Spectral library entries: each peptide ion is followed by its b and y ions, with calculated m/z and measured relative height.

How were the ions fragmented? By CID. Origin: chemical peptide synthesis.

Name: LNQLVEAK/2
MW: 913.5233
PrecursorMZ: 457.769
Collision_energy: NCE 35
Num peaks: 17
147.1128 35 y1
218.1499 224 y2
223.6341 2 y4^2
228.1343 333 b2
280.1761 1 y5^2
344.2054 38 y6^2
347.1925 431 y3
356.1928 248 b3
401.2269 115 y7^2
446.2609 490 y4
469.2769 96 b4
559.3450 464 y5
568.3453 174 b5
687.4036 999 y6
697.3879 134 b6
768.4250 51 b7
801.4465 207 y7

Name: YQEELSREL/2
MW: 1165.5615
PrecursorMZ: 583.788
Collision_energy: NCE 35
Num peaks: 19
261.1445 24 y2
292.1292 438 b2
309.1845 1 y5^2
417.2456 151 y3
421.1718 164 b3
438.2271 4 y7^2
453.7194 83 b7^2
502.2564 56 y8^2
504.2776 440 y4
518.2407 475 b8^2
550.2144 106 b4
617.3617 220 y5
663.2985 125 b5
746.4043 285 y6
750.3304 35 b6
875.4469 999 y7
906.4316 205 b7
1003.5055 12 y8
1035.4741 55 b8

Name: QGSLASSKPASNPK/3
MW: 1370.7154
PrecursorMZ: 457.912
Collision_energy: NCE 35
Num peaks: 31
147.1128 5 y1
186.0873 8 b2
244.1656 22 y2
273.1194 4 b3
307.1689 457 y6^2
358.2085 7 y3
371.2163 201 y7^2
380.2034 7 b8^2
386.2034 4 b4
414.7323 94 y8^2
428.7298 6 b9^2
445.2405 31 y4
457.2405 1 b5
458.2484 13 y9^2
464.2484 2 b10^2
493.7669 609 y10^2
507.7644 1 b11^2
516.2776 48 y5
544.2725 4 b6
550.3090 58 y11^2
564.7858 9 b12^2
593.8250 134 y12^2
613.3122 999 b13^2
613.3304 999 y6
622.3357 78 y13^2
631.3046 7 b7
741.4254 47 y7
759.3995 4 b8
828.4574 1 y8
856.4523 1 b9
915.4894 2 y9

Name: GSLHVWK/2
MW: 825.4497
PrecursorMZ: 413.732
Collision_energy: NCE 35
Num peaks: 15
145.0608 64 b2
147.1128 197 y1
198.1055 3 b4^2
258.1448 26 b3
285.1634 314 y4^2
333.1921 698 y2
341.7054 916 y5^2
385.2214 379 y6^2
395.2037 614 b4
432.2605 577 y3
494.2722 647 b5
569.3195 999 y4
680.3515 643 b6
682.4035 313 y5
769.4355 3 y6

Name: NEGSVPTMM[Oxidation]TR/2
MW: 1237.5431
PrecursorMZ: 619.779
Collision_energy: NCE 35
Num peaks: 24
175.1190 18 y1
244.0928 30 b2
276.1666 6 y2
301.1143 15 b3
328.1487 1 y5^2
376.6751 6 y6^2
388.1463 21 b4
423.2020 45 y3
426.2093 6 y7^2
487.2147 57 b5
498.2361 25 y9^2
554.2425 82 y4
562.7574 999 y10^2
584.2675 29 b6
655.2902 6 y5
685.3151 3 b7
752.3430 401 y6
816.3557 1 b8
851.4114 35 y7
938.4434 16 y8
963.3911 3 b9
995.4648 57 y9
1064.4387 5 b10
1124.5074 1 y10

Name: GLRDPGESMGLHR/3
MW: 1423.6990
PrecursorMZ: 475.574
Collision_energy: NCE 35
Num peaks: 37
156.5926 26 y2^2
171.1128 15 b2
175.1190 110 y1
213.1346 41 y3^2
221.6241 5 b4^2
241.6453 68 y4^2
270.1505 23 b5^2
298.6612 55 b6^2
307.1656 97 y5^2
312.1779 155 y2
327.2139 24 b3
350.6816 317 y6^2
363.1825 164 b7^2
406.6985 229 b8^2
415.2029 49 y7^2
425.2619 192 y3
442.2408 613 b4
443.7136 210 y8^2
482.2834 739 y4
492.2400 999 y9^2
500.7295 68 b10^2
539.2936 34 b5
549.7535 36 y10^2
557.2715 54 b11^2
596.3151 77 b6
613.3239 215 y5
625.8010 172 b12^2
627.8040 45 y11^2
684.3461 12 y12^2
700.3559 211 y6
725.3577 595 b7
812.3897 176 b8
829.3985 13 y7
886.4200 6 y8
943.4302 31 b9
1000.4517 18 b10
1113.5358 27 b11

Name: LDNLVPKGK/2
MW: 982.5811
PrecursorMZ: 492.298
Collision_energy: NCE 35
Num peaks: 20
147.1128 3 y1
204.1343 35 y2
229.1183 94 b2
264.6788 1 y5^2
332.2292 21 y3
343.1612 199 b3
378.2423 315 y7^2
390.7343 1 b7^2
419.2451 1 b8^2
429.2820 999 y4
435.7558 135 y8^2
456.2453 209 b4
528.3504 539 y5
555.3137 221 b5
641.4344 133 y6
652.3665 7 b6
755.4774 231 y7
780.4614 4 b7
837.4828 12 b8
870.5043 43 y8